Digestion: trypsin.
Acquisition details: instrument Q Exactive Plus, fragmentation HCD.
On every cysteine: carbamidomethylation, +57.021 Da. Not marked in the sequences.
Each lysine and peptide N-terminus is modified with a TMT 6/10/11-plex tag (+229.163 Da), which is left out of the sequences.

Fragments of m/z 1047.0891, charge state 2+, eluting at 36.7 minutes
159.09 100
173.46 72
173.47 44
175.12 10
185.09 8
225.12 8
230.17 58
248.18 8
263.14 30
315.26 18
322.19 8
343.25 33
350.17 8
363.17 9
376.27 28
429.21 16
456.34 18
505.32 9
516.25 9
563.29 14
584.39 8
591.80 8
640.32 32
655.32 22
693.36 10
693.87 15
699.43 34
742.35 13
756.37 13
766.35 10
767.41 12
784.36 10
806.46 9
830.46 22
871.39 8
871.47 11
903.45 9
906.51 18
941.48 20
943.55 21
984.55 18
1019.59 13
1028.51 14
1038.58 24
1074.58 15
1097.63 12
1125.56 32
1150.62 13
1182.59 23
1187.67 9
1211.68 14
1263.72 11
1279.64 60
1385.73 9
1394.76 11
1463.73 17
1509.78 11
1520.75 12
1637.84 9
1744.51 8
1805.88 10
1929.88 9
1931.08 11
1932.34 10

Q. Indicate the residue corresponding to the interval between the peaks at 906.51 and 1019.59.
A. Peak-to-peak difference 113.08; matches leucine or isoleucine (L/I), residue mass 113.08.

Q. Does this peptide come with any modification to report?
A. None to report.

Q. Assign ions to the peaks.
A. cleaved tag at 230.17 | b_4 at 699.43 | b_1 at 343.25 | y_1 at 376.27 | precursor-NH3++ at 1038.58 | b_5 at 830.46 | b_6 at 943.55 | a_1 at 315.26 | y_6 at 906.51 | b_2 at 456.34 | b_7 at 1074.58 | y_7 at 1019.59 | y_8 at 1150.62 | y_11 at 1509.78 | y_9 at 1263.72 | y_10 at 1394.76 | y_2 at 505.32 | b_8 at 1187.67 | y_12 at 1637.84 | b_3 at 584.39

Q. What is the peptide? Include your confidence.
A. ILQDMLMLTSNVEK
Assignment confidence: 0.99

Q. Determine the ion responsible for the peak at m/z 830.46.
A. The ion b_5 accounts for m/z 830.46: the first 5 residues (ILQDM), charge 1+.

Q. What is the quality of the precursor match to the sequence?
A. The calculated m/z is 1047.0912, so the error is -2.0 ppm.

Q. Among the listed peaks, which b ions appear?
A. b1, b2, b3, b4, b5, b6, b7 and b8.